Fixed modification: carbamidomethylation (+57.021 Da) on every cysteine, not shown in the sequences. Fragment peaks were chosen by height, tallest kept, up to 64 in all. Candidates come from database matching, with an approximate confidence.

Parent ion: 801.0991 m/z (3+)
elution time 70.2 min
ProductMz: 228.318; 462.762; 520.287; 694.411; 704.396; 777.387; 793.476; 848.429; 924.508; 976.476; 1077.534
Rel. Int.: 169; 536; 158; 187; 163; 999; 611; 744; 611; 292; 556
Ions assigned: 777.39 y7, 848.43 y8, 793.48 b7, 924.51 b8, 1077.53 y10, 462.76 b8²⁺, 976.48 y9, 694.41 b6, 704.40 b13-H2O²⁺, 520.29 y4
Proposed sequence: LRPMPVVMVSTLTQAGAEMTLR
Match probability: 0.90
Modifications: none | Error: +2.6 ppm | Backbone bonds with an ion: 8 of 21 | From protein: Protein-glutamate methylesterase/protein-glutamine glutaminase 1 (cheB1, O87717) | Stretches of unproven order: L1-V6, V9-L12, G16-E18, M19-R22

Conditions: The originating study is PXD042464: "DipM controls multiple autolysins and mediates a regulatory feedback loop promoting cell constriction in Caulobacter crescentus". Material from Caulobacter vibrioides was analysed. Proteolytic enzyme: trypsin. These are HCD spectra acquired on Q Exactive Plus.